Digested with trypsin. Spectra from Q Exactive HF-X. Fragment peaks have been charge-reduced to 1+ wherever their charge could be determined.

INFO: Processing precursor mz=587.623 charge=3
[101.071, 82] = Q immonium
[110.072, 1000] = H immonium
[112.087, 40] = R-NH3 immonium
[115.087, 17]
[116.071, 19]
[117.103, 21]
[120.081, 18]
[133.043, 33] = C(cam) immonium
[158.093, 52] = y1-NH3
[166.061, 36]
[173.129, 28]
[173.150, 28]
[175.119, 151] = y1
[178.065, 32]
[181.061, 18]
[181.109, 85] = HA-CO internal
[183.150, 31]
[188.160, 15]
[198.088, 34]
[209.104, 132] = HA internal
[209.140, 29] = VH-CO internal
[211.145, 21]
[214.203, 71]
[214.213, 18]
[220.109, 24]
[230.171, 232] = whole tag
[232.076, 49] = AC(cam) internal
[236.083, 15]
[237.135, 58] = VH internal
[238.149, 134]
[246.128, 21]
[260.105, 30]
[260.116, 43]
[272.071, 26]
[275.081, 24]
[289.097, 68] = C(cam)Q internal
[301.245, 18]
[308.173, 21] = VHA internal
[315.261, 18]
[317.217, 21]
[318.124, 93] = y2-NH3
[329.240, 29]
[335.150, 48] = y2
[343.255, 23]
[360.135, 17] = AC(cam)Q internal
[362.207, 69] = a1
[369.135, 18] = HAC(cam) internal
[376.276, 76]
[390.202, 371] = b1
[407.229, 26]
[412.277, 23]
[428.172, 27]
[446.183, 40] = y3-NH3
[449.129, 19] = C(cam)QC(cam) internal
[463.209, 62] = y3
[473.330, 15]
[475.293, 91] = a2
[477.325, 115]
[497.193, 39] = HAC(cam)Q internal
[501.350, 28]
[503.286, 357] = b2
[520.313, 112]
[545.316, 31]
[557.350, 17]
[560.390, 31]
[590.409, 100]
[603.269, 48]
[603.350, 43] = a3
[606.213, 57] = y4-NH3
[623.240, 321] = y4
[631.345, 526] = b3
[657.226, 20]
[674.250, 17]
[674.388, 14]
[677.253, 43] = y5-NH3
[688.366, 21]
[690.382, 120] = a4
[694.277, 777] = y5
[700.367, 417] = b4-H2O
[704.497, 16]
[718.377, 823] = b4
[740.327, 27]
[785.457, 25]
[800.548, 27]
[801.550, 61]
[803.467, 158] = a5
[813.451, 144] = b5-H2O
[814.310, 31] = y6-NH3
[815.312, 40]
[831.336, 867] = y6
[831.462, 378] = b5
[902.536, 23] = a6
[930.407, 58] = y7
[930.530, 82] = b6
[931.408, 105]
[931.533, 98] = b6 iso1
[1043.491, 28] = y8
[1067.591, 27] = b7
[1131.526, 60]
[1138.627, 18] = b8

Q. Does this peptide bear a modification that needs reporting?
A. Yes, the peptide bears a TMT 6/10/11-plex tag on the N-terminus, carbamidomethylation on C1, carbamidomethylation on C9 and carbamidomethylation on C11.

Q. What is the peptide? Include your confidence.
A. (tmt)-C(cam)IQSLVHAC(cam)QC(cam)R
Assignment confidence: 0.99

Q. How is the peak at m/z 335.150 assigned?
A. The ion at m/z 335.150 is y2, corresponding to the last 2 residues (CR), charge 1+.

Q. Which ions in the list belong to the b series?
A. b1, b2, b3, b4, b5, b6, b7 and b8.